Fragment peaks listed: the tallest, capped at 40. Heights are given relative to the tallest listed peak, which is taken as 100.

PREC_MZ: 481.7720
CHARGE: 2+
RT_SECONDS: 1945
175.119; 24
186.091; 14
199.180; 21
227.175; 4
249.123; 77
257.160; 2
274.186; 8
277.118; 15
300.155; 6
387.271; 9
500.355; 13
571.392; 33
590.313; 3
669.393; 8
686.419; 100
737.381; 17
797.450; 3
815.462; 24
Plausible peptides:
1. FQ(deam)N(deam)ALLVR	medium
2. FQ(deam)N(deam)ALIVR	very low
What each peak is under the best match:
ion	m/z
y6	686.419
a2	249.123
y5	571.392
y7	815.462
y1	175.119
int LL-CO	199.180
b2	277.118
y4	500.355
y3	387.271
y6-NH3	669.393
y2	274.186
int N(deam)AL	300.155
int LL	227.175
y2-NH3	257.160

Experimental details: Material from Homo sapiens was analysed. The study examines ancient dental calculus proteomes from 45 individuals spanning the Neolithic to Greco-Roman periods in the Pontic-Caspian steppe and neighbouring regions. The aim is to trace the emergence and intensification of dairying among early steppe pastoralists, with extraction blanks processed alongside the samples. Recorded for this sample: material: dental calculus. The sample was digested using trypsin. The instrument was Q Exactive.